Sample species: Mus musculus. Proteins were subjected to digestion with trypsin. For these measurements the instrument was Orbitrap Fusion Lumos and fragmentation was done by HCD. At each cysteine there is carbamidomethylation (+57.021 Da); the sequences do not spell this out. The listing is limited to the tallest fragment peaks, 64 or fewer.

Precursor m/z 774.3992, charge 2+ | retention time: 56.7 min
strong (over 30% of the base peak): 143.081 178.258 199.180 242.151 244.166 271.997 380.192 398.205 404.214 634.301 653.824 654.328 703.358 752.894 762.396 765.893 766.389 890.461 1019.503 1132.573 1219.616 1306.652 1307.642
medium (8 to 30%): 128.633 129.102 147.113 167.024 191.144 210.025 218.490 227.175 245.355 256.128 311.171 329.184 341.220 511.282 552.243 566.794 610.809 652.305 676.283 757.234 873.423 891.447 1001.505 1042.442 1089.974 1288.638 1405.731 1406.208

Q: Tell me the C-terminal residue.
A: K = lysine.

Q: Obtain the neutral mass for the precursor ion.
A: It is 1546.784 Da, since (m/z − 1.00728) × 2 gives that value.

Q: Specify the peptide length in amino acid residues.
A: Its length is 14 residues.

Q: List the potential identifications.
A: (carb)-VVSSIEQKTEGAEK
Confidence: 90%

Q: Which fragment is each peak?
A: 147.113 y1+, 404.214 y4+, 634.301 y6+, 762.396 y7+, 890.461 y8+, 1019.503 y9+, 1132.573 y10+, 566.794 y10++, 1219.616 y11+, 1306.652 y12+, 653.824 y12++, 1405.731 y13+, 703.358 y13++, 143.081 b1+, 242.151 b2+, 329.184 b3+, 129.102 y1-H2O+, 873.423 y8-NH3+, 1001.505 y9-H2O+, 1288.638 y12-H2O+, 311.171 b3-H2O+, 398.205 b4-H2O+, 511.282 b5-H2O+, 765.893 precursor-NH3++, 654.328 y12++ isotope, 766.389 precursor-NH3++ isotope

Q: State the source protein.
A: 14-3-3 protein zeta/delta (Ywhaz, P63101), residues 61 to 74; number of other genes with the same peptide: 1.

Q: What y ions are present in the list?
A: y1, y4, y6, y7, y8, y9, y10, y11, y12 and y13.

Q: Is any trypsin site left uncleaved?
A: The peptide has 1, after K8.